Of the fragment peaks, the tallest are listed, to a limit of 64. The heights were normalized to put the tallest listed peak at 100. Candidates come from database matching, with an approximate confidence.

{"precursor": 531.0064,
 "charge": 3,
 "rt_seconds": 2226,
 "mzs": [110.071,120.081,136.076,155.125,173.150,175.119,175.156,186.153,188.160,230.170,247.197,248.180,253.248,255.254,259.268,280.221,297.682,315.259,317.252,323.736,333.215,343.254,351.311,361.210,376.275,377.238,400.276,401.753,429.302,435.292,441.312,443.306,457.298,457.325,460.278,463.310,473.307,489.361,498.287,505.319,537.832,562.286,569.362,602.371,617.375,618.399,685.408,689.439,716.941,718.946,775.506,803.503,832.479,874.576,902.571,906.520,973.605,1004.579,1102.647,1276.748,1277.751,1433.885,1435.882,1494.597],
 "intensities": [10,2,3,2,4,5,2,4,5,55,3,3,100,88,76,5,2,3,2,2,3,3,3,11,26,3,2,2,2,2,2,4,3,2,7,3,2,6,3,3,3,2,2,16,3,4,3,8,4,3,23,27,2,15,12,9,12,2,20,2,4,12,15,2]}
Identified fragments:
y1 376.275
y2 489.361
y3 618.399
y4 689.439
y7 1004.579
b3 803.503
b4 902.571
b5 973.605
b6 1102.647
a3 775.506
a4 874.576
whole tag 230.170
Potential peptides:
1. [TMT6plex]-K[TMT6plex]SEVAQ[Deamidated]IK[TMT6plex], probability 99%
Mods: a TMT 6/10/11-plex tag on the N-terminus, a TMT 6/10/11-plex tag on K1, deamidation on Q6 and a TMT 6/10/11-plex tag on K8; Elemental formula: C63[13C]12H130N13[15N]3O20; Theoretical neutral mass: 1589.9961 Da; Precursor mass error: +0.8 ppm; Bonds covered: 6 of 7; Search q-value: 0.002; Protein's organism: Pisum sativum; Residues the ladder does not order: S2-E3

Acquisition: Origin (species): Lathyrus oleraceus subsp. oleraceus. Protein isolate from pea seeds, TMT labelling, fractionation into 8 fractions per plex, LC-MS/MS on Q Exactive. Experimental condition: material: seed protein isolate. The digest was prepared with trypsin. Acquisition instrument: Q Exactive.